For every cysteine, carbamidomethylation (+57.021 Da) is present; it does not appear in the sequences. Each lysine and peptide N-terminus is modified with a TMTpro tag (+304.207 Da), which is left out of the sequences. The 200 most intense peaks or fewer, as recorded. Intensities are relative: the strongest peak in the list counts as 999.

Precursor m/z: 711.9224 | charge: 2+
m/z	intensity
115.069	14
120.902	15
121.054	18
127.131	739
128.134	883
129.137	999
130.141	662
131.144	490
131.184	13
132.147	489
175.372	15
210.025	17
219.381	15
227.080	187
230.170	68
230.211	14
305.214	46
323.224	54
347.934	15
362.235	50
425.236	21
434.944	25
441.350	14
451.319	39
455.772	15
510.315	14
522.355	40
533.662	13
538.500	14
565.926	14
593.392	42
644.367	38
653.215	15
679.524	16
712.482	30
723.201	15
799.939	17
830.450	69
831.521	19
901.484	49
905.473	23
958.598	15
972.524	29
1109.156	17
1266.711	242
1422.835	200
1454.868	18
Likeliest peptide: GPGGAWAAK 0.99
Modified residues: only the fixed ones; Molecular formula: C53[13C]14H105N13[15N]4O16; Calculated monoisotopic mass: 1421.8276 Da; Precursor mass error: +1.8 ppm; Bonds covered: 5 of 8; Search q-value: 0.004; Stretches of unproven order: P2-A5
Fragment ions:
y1 +K	451.319
y2 +A	522.355
y3 +A	593.392
b1 +G	362.235
b5	644.367
b6 +W	830.450
b7 +A	901.484
b8 +A	972.524
precursor	1422.835
cleaved tag	305.214
reporter	127.131
reporter	128.134
reporter	129.137
reporter	130.141
reporter	131.144
reporter	132.147

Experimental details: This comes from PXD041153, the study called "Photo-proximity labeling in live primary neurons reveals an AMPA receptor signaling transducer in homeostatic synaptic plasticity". organism=Rattus norvegicus. Proteolysis: trypsin. Measurements were performed with Orbitrap Exploris 480 as the instrument. Peaks come from MaxQuant's processed lists, in which most multiply charged fragments are given as 1+.